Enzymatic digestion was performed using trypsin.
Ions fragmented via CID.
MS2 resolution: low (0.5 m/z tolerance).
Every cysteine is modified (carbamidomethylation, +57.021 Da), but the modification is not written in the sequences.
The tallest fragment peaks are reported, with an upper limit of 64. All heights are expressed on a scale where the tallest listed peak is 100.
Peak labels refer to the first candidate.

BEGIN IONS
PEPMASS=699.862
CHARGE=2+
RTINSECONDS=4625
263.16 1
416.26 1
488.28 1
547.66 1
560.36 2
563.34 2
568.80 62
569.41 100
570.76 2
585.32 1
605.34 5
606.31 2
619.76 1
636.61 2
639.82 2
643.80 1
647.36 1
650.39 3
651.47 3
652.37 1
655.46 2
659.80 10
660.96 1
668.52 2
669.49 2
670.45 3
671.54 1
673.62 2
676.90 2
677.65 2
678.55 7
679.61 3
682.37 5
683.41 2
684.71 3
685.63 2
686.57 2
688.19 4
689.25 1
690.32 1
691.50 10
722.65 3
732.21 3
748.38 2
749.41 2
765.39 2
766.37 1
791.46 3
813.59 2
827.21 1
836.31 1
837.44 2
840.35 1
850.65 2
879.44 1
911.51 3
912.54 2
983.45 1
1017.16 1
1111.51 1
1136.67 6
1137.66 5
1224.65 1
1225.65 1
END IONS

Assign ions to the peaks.
563.34  y4
568.80  y10^2
650.39  y11^2
651.47  b6
652.37  b6 isotope
765.39  b7
766.37  b7 isotope
911.51  y7
912.54  y7 isotope
1136.67  y10
1137.66  y10 isotope

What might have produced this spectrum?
{"VYPGAYNAFQIR": "almost certain"}

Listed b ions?
b6 and b7.

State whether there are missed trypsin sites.
No missed cleavages.